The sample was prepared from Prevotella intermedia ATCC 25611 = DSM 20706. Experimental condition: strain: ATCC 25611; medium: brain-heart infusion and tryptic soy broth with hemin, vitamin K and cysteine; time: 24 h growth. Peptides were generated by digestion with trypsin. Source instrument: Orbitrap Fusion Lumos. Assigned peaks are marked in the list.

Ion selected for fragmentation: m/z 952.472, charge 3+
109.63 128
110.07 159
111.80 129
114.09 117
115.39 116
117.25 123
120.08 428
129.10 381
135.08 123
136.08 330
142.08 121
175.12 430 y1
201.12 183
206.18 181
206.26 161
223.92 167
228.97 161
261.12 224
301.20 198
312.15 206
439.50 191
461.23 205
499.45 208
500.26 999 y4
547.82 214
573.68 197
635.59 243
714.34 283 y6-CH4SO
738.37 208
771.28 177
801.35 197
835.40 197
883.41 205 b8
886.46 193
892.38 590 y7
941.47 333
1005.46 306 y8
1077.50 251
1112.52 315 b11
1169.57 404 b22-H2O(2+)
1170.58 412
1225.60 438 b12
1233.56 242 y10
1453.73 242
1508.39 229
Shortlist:
1. DAENKPVEGTAILGQVDILNM(+15.99)MPNNR	possible
2. DAENKPVEGTAILGQVDILNMM(+15.99)PNNR	possible
These differ only in where the modification sits.
Observed mass: 2854.394 Da